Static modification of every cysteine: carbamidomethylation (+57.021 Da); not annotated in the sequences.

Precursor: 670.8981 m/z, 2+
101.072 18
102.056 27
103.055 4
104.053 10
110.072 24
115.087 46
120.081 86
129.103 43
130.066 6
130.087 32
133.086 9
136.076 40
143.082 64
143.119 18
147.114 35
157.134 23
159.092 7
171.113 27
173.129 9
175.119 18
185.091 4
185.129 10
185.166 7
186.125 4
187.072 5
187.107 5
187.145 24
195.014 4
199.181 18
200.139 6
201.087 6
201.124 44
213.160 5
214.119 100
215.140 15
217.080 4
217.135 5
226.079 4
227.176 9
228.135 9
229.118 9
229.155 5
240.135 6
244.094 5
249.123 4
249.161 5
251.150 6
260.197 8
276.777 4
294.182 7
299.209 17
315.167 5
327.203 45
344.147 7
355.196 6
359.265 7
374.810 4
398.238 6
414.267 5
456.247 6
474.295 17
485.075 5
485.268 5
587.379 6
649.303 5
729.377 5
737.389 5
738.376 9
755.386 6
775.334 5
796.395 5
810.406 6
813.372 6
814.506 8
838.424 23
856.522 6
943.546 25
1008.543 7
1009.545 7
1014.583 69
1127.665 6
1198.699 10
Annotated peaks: b_2 at 214.119; y_9 at 1014.583; b_1 at 143.082; a_1 at 115.087; b_3 at 327.203; int. LD-CO at 201.124; y_1-H2O at 129.103; y_1 at 147.114; y_1-NH3 at 130.087; imm. E at 102.056; y_8 at 943.546; int. AI-CO at 157.134; int. LL-CO at 199.181; y_4 at 474.295; a_3 at 299.209; y_11 at 1198.699; int. AI at 185.129; int. LL at 227.176; int. LD at 229.118; int. NL at 228.135; y_2 at 260.197; y_7 at 814.506; int. VI-CO at 185.166; y_3 at 359.265; int. NLLD at 456.247; y_10 at 1127.665; int. NL-CO at 200.139; b_4 at 398.238; y_5 at 587.379; int. AE at 201.087; b_7-NH3 at 737.389; int. VI at 213.160; int. EN at 244.094; a_2 at 186.125
Suggested sequence: [Carbamyl]-VAIAENLLDVIK (prob. 0.99)
Modified residues: carbamylation on the N-terminus
Formula: C60H105N15O19
Calculated monoisotopic mass: 1339.7711 Da
Share of listed intensity explained: 59%
Stretches of unproven order: N6-L7

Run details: Biological source: Homo sapiens. Sample details: material: cell line; strain: IGROV1. Digestion was done with trypsin. Fragmentation = HCD.